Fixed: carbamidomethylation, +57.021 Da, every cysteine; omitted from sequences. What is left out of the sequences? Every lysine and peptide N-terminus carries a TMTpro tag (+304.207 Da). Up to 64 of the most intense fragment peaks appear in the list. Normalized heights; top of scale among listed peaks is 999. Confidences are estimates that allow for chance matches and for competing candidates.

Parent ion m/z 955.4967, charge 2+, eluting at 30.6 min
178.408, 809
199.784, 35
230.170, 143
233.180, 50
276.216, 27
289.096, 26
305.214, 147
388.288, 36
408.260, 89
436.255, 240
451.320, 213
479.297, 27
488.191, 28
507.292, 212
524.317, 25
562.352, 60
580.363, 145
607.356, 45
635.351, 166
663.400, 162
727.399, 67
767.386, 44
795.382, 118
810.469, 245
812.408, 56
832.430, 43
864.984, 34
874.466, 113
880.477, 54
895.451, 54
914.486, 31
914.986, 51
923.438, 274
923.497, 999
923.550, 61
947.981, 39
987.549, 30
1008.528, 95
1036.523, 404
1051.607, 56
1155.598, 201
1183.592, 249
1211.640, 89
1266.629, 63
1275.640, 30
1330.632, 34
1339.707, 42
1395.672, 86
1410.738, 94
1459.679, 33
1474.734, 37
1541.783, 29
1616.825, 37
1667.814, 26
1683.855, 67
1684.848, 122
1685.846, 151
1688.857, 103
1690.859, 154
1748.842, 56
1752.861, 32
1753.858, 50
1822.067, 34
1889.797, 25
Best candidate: MAQCQIFM[Oxidation]EK
Probability: 0.99
Formula: C70[13C]14H138N16[15N]4O23S3; Monoisotopic mass: 1908.9757 Da; Error: +1.7 ppm; Share of listed intensity explained: 68%; Bond coverage: 9 of 9; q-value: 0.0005; Protein: Retrotransposon-derived protein PEG10 (PEG10, Q86TG7); Location: 97-106; Protein's organism: Homo sapiens; Cleavage: one end was not made by the enzyme; Stretches of unproven order: none
Peak annotations:
m/z 305.21: tag ion
m/z 408.26: a1
m/z 436.26: b1
m/z 451.32: y1
m/z 479.30: a2
m/z 488.19: internal-AQCQ
m/z 507.29: b2
m/z 562.35: y2-H2O
m/z 580.36: y2
m/z 607.36: a3
m/z 635.35: b3
m/z 663.40: y3-CH4SO
m/z 727.40: y3
m/z 767.39: a4
m/z 795.38: b4
m/z 810.47: y4-CH4SO
m/z 874.47: y4
m/z 895.45: a5
m/z 923.44: b5
m/z 923.50: precursor-CH4SO²⁺
m/z 923.55: y5-CH4SO
m/z 987.55: y5
m/z 1008.53: a6
m/z 1036.52: b6
m/z 1051.61: y6-CH4SO
m/z 1155.60: a7
m/z 1183.59: b7
m/z 1211.64: y7-CH4SO
m/z 1266.63: b8-CH4SO
m/z 1275.64: y7
m/z 1330.63: b8
m/z 1339.71: y8-CH4SO
m/z 1395.67: b9-CH4SO
m/z 1410.74: y9-CH4SO
m/z 1459.68: b9
m/z 1474.73: y9

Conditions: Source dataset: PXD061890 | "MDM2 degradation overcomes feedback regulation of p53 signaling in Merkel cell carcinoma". Sample origin: Homo sapiens. The protease used was trypsin. The instrument was Orbitrap Fusion Lumos, and the fragmentation method was HCD.